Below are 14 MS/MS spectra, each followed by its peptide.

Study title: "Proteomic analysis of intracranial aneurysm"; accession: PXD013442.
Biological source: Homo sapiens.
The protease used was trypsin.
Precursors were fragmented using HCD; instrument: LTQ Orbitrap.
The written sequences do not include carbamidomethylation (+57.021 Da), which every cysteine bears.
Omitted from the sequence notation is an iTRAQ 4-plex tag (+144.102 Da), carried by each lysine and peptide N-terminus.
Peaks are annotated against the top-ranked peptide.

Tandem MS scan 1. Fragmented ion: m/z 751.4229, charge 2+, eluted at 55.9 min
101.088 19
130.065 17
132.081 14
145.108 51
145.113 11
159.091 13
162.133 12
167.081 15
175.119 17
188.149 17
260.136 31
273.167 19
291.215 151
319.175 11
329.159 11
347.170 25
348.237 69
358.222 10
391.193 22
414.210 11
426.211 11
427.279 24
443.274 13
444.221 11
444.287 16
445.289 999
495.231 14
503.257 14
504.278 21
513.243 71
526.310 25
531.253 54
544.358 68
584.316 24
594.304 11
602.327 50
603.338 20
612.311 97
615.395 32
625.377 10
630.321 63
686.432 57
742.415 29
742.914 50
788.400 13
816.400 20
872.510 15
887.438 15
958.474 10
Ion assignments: 445.289 = y3 | 291.215 = y1 | 612.311 = b5-H2O | 513.243 = b4-H2O | 348.237 = y2 | 544.358 = y4 | 630.321 = b5 | 686.432 = y6 | 531.253 = b4 | 145.108 = intact tag | 742.914 = prec-H2O^2 isotope | 602.327 = a5 | 615.395 = y5 | 260.136 = b1 | 742.415 = prec-H2O^2 | 347.170 = b2 | 427.279 = y3-H2O | 816.400 = b6 | 872.510 = y7 | 887.438 = b7 | 503.257 = a4 | 159.091 = imm. W | 319.175 = a2 | 426.211 = b3-H2O | 444.221 = b3 | 329.159 = b2-H2O | 958.474 = b8
Best match: DSPSVWAAVPGK
Certainty: 90%
Mods: only the fixed ones; Precursor mass error: +8.8 ppm; Bond coverage: 11 of 11; Protein match: Profilin-1 (PFN1, P07737); Residues: 27-38

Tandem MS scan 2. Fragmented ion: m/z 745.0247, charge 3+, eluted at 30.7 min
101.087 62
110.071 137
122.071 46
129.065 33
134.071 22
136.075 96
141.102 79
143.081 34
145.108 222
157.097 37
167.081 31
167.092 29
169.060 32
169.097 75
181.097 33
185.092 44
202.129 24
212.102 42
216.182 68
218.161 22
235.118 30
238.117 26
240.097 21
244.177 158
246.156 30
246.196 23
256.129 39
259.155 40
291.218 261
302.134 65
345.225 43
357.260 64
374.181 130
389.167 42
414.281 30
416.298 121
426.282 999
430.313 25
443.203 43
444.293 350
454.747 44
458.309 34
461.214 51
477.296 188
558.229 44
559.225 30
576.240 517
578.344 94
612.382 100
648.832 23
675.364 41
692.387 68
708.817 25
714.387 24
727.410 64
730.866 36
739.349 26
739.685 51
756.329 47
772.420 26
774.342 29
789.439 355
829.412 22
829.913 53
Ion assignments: 576.240 = b4 | 789.439 = y5 | 291.218 = y1 | 145.108 = intact tag | 477.296 = y2 | 110.071 = imm. H | 374.181 = b2 | 136.075 = imm. Y | 578.344 = y3 | 692.387 = y4 | 461.214 = b3 | 739.685 = prec-NH3^3 isotope | 756.329 = b6-H2O | 558.229 = b4-H2O | 454.747 = y6-H2O^2 | 443.203 = b3-H2O | 212.102 = int(PN) | 675.364 = y4-NH3 | 259.155 = b1 | 235.118 = int(HP) | 774.342 = b6 | 739.349 = prec-NH3^3 | 772.420 = y5-NH3 | 648.832 = y10^2 | 829.412 = y13^2
Best match: NDSDPTYGQQGHPNTWK
Certainty: 99%
Mods: only the fixed ones; Precursor mass error: +3.7 ppm; Bond coverage: 11 of 16; Protein match: Lipoma-preferred partner (LPP, Q93052); Residues: 311-327

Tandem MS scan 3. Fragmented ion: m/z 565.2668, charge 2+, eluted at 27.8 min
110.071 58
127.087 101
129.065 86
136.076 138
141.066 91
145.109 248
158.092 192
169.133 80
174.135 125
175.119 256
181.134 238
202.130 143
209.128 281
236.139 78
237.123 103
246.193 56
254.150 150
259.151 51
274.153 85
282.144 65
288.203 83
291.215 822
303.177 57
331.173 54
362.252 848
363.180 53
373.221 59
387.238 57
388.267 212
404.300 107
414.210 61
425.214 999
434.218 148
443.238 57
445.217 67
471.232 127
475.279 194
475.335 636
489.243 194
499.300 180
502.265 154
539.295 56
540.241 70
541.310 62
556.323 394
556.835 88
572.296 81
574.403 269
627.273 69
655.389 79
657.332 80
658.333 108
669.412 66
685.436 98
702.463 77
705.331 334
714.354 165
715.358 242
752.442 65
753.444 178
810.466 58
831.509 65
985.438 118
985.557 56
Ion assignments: 425.214 = y3 | 705.331 = b6 | 175.119 = y1 | 145.109 = intact tag | 158.092 = y1-NH3 | 202.130 = b1 | 136.076 = imm. Y | 174.135 = a1 | 572.296 = b5-H2O | 540.241 = y4 | 627.273 = y5 | 259.151 = b2
Best match: GGPFSDSYR
Certainty: 90%
Mods: only the fixed ones; Precursor mass error: -11.6 ppm; Bond coverage: 6 of 8; Protein match: Carbonic anhydrase 1 (CA1, P00915); Residues: 82-90

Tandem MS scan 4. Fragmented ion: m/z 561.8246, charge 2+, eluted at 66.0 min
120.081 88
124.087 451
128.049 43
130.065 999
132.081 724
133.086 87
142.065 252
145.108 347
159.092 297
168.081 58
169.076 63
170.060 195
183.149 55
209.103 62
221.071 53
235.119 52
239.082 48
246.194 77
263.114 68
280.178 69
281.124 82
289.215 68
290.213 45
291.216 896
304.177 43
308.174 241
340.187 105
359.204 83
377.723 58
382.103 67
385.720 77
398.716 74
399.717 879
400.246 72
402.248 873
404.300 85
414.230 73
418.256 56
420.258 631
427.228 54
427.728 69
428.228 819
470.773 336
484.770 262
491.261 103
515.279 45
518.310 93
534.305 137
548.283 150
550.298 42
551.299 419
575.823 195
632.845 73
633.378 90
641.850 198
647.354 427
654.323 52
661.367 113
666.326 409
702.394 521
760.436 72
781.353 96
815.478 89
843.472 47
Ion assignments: 702.394 = y6 | 145.108 = intact tag | 308.174 = b1 | 518.310 = b3 | 815.478 = y7 | 120.081 = imm. F | 359.204 = y3 | 280.178 = a1
Best match: YLPFVPSR
Certainty: 90%
Mods: only the fixed ones; Precursor mass error: -0.8 ppm; Bond coverage: 4 of 7; Protein match: Fibromodulin (FMOD, Q06828); Residues: 99-106

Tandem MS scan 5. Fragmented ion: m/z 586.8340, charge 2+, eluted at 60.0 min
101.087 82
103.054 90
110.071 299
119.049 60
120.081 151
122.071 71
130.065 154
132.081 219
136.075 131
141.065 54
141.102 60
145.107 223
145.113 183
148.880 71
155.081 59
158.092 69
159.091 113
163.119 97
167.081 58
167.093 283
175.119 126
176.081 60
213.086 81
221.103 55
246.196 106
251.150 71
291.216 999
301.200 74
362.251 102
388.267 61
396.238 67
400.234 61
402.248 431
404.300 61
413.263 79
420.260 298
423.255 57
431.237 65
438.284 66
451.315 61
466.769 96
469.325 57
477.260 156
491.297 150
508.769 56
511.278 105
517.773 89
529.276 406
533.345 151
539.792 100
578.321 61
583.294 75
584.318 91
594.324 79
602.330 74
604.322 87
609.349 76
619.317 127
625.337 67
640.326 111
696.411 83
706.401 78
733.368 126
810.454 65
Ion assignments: 291.216 = y1 | 402.248 = y2-H2O | 420.260 = y2 | 477.260 = b3 | 120.081 = imm. F | 533.345 = y3 | 136.075 = imm. Y | 640.326 = b4 | 696.411 = y4 | 810.454 = y5 | 578.321 = prec-NH3^2
Best match: FANYIEK
Certainty: 99%
Mods: only the fixed ones; Precursor mass error: +4.6 ppm; Bond coverage: 5 of 6; Protein match: Desmin (DES, P17661); Residues: 119-125

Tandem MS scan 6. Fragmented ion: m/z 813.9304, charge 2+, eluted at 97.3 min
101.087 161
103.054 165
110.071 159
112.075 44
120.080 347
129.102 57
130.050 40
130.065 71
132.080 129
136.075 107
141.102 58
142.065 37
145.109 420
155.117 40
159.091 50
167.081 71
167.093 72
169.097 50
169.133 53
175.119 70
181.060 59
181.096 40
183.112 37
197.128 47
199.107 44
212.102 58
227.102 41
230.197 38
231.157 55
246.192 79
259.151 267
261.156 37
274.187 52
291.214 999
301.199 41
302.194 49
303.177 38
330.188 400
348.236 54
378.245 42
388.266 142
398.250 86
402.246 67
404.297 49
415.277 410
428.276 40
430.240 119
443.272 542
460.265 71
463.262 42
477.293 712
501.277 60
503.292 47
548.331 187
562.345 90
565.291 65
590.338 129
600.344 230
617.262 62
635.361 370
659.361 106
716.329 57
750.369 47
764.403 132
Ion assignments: 291.214 = y1 | 477.293 = y2 | 443.272 = b3 | 145.109 = intact tag | 415.277 = a3 | 330.188 = b2 | 635.361 = y4 | 120.080 = imm. F | 259.151 = b1 | 548.331 = y3 | 764.403 = y5 | 590.338 = b4 | 430.240 = y6-H2O^2 | 562.345 = a4 | 460.265 = y2-NH3 | 231.157 = a1 | 274.187 = y1-NH3 | 159.091 = imm. W | 302.194 = a2 | 750.369 = b5
Best match: NALFCLESAWK
Certainty: 99%
Mods: only the fixed ones; Precursor mass error: -1.0 ppm; Bond coverage: 10 of 10; Protein match: Alpha-2-macroglobulin (A2M, P01023); Residues: 1123-1133

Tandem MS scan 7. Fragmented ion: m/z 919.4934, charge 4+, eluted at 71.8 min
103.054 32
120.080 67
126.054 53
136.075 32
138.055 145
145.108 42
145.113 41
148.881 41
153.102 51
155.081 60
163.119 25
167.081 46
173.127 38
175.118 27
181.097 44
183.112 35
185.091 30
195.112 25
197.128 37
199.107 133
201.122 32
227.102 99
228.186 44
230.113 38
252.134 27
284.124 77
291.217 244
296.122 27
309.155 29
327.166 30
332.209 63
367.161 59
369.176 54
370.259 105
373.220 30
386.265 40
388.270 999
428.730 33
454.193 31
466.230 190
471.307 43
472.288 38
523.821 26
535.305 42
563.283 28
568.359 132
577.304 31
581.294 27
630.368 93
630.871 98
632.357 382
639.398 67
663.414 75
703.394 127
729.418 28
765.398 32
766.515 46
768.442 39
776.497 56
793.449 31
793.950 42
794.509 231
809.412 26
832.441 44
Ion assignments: 388.270 = y2 | 632.357 = y4 | 291.217 = y1 | 794.509 = b4 | 466.230 = int(PPGVD) | 199.107 = int(PT) | 568.359 = y4-CH4SO | 703.394 = y5 | 370.259 = y2-H2O | 227.102 = int(PE) | 630.871 = b9^2 isotope | 630.368 = b9^2 | 284.124 = int(PEG) | 663.414 = b3-H2O | 639.398 = y5-CH4SO | 332.209 = b3-H2O^2 | 155.081 = int(PG) | 776.497 = b4-H2O | 369.176 = int(PGVD) | 167.081 = int(SP-H2O) | 766.515 = a4 | 181.097 = int(PT-H2O) | 832.441 = y6 | 471.307 = y3-CH4SO | 793.950 = b12^2 isotope | 535.305 = y3 | 768.442 = y6-CH4SO | 230.113 = int(TQ) | 173.127 = int(SL-CO) | 183.112 = int(SL-H2O) | 136.075 = imm. Y | 201.122 = int(SL) | 793.449 = b12^2 | 185.091 = int(SP) | 327.166 = int(PTQ) | 309.155 = int(PTQ-H2O) | 563.283 = int(PPGVDP) | 729.418 = b11^2 | 252.134 = int(PPG) | 195.112 = int(PP)
Best match: KYTLPPGVDPTQVSSSLSPEGTLTVEAPM(+15.99)PK
Certainty: 90%
Mods: oxidation on M29; Precursor mass error: -1.2 ppm; Bond coverage: 10 of 30; Protein match: Heat shock protein beta-1 (HSPB1, P04792); Residues: 141-171

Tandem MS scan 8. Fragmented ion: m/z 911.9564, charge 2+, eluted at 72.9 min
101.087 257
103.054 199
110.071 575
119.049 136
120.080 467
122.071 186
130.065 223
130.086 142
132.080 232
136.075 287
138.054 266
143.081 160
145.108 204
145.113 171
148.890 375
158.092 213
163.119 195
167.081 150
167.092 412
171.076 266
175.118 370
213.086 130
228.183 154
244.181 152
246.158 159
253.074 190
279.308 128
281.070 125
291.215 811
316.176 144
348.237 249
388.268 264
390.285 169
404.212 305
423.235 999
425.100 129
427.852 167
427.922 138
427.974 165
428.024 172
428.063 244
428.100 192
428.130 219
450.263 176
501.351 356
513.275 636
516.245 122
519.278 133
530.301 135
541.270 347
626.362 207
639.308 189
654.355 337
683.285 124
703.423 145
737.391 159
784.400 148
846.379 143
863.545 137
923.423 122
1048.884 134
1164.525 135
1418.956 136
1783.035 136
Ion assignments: 423.235 = y3 | 513.275 = a3 | 110.071 = imm. H | 120.080 = imm. F | 175.118 = y1 | 541.270 = b3 | 654.355 = b4 | 404.212 = b2 | 158.092 = y1-NH3 | 626.362 = a4 | 639.308 = y5 | 737.391 = b5-CH4SO | 244.181 = b1
Best match: VCHLM(+15.99)GINVTDFTR
Certainty: 99%
Mods: oxidation on M5; Precursor mass error: -0.3 ppm; Bond coverage: 7 of 13; Protein match: Myosin-11 (MYH11, P35749); Residues: 381-394

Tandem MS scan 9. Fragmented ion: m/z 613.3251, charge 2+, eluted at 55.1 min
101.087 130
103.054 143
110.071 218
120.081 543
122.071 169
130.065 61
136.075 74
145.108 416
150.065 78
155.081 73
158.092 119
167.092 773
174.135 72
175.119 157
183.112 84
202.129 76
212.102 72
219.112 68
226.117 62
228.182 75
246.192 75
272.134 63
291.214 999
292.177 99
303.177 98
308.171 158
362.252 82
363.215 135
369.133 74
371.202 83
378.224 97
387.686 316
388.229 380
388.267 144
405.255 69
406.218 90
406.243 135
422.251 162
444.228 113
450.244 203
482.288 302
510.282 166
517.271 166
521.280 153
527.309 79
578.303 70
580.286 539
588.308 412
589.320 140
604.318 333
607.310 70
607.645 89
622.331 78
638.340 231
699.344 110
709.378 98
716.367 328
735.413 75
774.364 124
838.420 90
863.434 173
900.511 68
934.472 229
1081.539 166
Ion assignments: 120.081 = imm. F | 145.108 = intact tag | 588.308 = y5 | 388.229 = y3 | 604.318 = prec-H2O^2 | 716.367 = y6 | 482.288 = a3 | 638.340 = b4 | 934.472 = y8 | 863.434 = y7 | 517.271 = y4 | 510.282 = b3 | 175.119 = y1 | 363.215 = b2 | 158.092 = y1-NH3 | 699.344 = y6-NH3 | 292.177 = b1 | 709.378 = b5 | 838.420 = b6 | 371.202 = y3-NH3 | 272.134 = y2-NH3
Best match: FAFQAEVNR
Certainty: 99%
Mods: only the fixed ones; Precursor mass error: -1.4 ppm; Bond coverage: 7 of 8; Protein match: Endoplasmin (HSP90B1, P14625); Residues: 76-84

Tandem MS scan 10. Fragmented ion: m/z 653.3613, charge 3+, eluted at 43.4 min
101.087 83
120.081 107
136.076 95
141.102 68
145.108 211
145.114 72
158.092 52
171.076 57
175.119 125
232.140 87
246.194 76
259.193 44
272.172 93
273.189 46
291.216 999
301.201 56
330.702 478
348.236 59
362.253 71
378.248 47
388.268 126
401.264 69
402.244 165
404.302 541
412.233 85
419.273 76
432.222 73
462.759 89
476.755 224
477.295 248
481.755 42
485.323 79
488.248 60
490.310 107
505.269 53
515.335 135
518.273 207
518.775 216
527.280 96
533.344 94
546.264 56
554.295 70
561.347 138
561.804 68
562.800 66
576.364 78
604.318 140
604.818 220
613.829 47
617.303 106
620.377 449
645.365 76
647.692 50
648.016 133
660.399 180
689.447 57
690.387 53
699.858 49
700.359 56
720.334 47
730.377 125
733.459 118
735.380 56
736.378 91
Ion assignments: 291.216 = y1 | 404.302 = y2 | 330.702 = b3^2 | 620.377 = y4 | 476.755 = b5^2 | 518.775 = b6-H2O^2 isotope | 518.273 = b6-H2O^2 | 660.399 = b3 | 604.318 = b8-H2O^2 | 515.335 = y3-H2O | 733.459 = y5 | 527.280 = b6^2 | 136.076 = imm. Y | 533.344 = y3 | 412.233 = b4^2 | 562.800 = b7^2 | 647.692 = prec-NH3^3 | 273.189 = b2^2
Best match: QKDYETATLSEIK
Certainty: 99%
Mods: only the fixed ones; Precursor mass error: -5.8 ppm; Bond coverage: 11 of 12; Protein match: Alpha-actinin-1 (ACTN1, P12814); Residues: 419-431

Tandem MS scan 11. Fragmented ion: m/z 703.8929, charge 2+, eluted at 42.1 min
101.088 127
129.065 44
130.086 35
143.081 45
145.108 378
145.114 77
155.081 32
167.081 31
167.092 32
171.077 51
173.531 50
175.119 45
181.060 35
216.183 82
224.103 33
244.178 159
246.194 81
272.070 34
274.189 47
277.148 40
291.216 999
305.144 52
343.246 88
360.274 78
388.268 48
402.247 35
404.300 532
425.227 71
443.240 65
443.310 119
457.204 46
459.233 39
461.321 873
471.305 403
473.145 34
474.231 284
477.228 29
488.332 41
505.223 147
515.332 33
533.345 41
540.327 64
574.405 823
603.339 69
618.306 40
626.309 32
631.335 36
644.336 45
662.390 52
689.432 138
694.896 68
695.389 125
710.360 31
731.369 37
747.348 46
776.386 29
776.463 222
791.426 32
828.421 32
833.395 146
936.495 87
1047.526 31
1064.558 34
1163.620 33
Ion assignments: 291.216 = y1 | 461.321 = y3 | 574.405 = y4 | 404.300 = y2 | 471.305 = b3 | 145.108 = intact tag | 776.463 = y6 | 244.178 = b1 | 833.395 = b6 | 689.432 = y5 | 695.389 = prec-NH3^2 | 443.310 = a3 | 343.246 = b2 | 936.495 = y7 | 216.183 = a1 | 603.339 = a4 | 694.896 = prec-H2O^2 | 274.189 = y1-NH3 | 631.335 = b4 | 1064.558 = y8 | 1163.620 = y9 | 1047.526 = y8-NH3
Best match: VVQCSDLGLK
Certainty: 99%
Mods: only the fixed ones; Precursor mass error: -9.3 ppm; Bond coverage: 9 of 9; Protein match: Biglycan (BGN, P21810); Residues: 73-82

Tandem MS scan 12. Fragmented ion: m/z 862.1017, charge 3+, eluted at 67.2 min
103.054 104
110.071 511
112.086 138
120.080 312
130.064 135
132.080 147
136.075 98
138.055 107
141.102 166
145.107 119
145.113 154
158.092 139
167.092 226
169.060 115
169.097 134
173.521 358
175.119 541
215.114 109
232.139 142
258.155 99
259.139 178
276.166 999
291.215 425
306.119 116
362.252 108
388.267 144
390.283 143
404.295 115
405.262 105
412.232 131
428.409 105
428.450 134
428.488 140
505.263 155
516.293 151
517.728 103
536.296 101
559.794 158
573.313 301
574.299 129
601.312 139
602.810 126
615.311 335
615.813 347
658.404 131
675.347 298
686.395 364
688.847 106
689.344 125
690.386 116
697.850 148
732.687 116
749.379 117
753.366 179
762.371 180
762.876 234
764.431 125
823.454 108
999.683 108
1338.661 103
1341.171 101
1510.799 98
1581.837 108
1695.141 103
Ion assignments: 276.166 = y2 | 175.119 = y1 | 110.071 = imm. H | 686.395 = b6 | 615.813 = b11-H2O^2 isotope | 615.311 = b11-H2O^2 | 120.080 = imm. F | 573.313 = b5 | 762.876 = b13^2 isotope | 762.371 = b13^2 | 753.366 = b13-H2O^2 | 259.139 = y2-NH3 | 141.102 = int(PA-CO) | 505.263 = b9^2 | 516.293 = b4 | 697.850 = b12^2 | 158.092 = y1-NH3 | 112.086 = imm. R-NH3 | 169.097 = int(PA) | 658.404 = a6 | 412.232 = b7^2 | 764.431 = y6 | 689.344 = b12-H2O^2 isotope | 823.454 = b7 | 688.847 = b12-H2O^2 | 258.155 = y2-H2O
Best match: VSGQGLHEGHTFEPAEFIIDTR
Certainty: 90%
Mods: only the fixed ones; Precursor mass error: -0.3 ppm; Bond coverage: 10 of 21; Protein match: Filamin-A (FLNA, P21333); Residues: 2052-2073

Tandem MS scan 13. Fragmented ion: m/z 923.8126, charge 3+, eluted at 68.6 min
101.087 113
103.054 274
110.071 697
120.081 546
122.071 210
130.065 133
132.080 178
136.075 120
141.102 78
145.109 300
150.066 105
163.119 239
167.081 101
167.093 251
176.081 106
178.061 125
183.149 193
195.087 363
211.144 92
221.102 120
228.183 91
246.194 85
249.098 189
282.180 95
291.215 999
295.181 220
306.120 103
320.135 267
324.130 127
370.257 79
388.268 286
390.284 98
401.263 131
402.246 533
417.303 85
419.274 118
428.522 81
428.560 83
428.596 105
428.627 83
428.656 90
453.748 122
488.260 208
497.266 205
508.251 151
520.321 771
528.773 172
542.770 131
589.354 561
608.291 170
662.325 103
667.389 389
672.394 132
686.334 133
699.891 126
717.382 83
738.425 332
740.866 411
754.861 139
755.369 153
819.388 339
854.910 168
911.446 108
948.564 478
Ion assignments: 291.215 = y1 | 520.321 = y3 | 110.071 = imm. H | 589.354 = b3 | 120.081 = imm. F | 402.246 = y2-NH3 | 948.564 = y7 | 667.389 = y4 | 195.087 = int(GH) | 819.388 = b12^2 | 738.425 = y5 | 145.109 = intact tag | 167.093 = int(GH-CO) | 295.181 = b3^2 | 183.149 = int(LP-CO) | 608.291 = b8^2 | 854.910 = b13^2 | 755.369 = b11^2 isotope | 754.861 = b11^2 | 686.334 = b10^2 | 672.394 = b4-H2O | 401.263 = y2-H2O | 542.770 = b7^2 | 324.130 = int(GHE) | 699.891 = y11^2 | 453.748 = b6-H2O^2 | 419.274 = y2 | 911.446 = b14^2 | 306.120 = int(GHE-H2O) | 282.180 = int(ALP) | 211.144 = int(LP) | 417.303 = b1
Best match: KGDTFSCMVGHEALPLAFTQK
Certainty: 99%
Mods: only the fixed ones; Precursor mass error: -7.1 ppm; Bond coverage: 14 of 20; Protein match: Immunoglobulin heavy constant alpha 1 (IGHA1, P01876); Residues: 307-327

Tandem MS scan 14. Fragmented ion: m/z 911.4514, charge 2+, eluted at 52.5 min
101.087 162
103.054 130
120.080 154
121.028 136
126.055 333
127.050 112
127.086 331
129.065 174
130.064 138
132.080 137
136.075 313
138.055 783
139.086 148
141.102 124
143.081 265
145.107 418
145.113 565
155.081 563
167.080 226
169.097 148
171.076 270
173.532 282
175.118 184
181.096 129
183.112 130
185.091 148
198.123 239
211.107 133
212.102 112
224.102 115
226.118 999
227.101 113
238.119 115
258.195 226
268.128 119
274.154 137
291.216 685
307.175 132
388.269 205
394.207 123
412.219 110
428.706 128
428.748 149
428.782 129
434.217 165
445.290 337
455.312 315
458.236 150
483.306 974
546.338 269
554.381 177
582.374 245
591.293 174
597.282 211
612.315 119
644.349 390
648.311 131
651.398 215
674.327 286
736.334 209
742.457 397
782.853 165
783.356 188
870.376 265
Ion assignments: 483.306 = b3 | 455.312 = a3 | 136.075 = imm. Y | 870.376 = y7 | 582.374 = b4 | 258.195 = b1 | 651.398 = b5-H2O | 597.282 = y4 | 783.356 = y6 | 175.118 = y1 | 554.381 = a4 | 434.217 = y3 | 782.853 = y14^2 | 412.219 = int(PQVS)
Best match: LPQVSPADSGEYVCR
Certainty: 99%
Mods: only the fixed ones; Precursor mass error: +1.8 ppm; Bond coverage: 8 of 14; Protein match: Basement membrane-specific heparan sulfate proteoglycan core protein (HSPG2, P98160); Residues: 2104-2118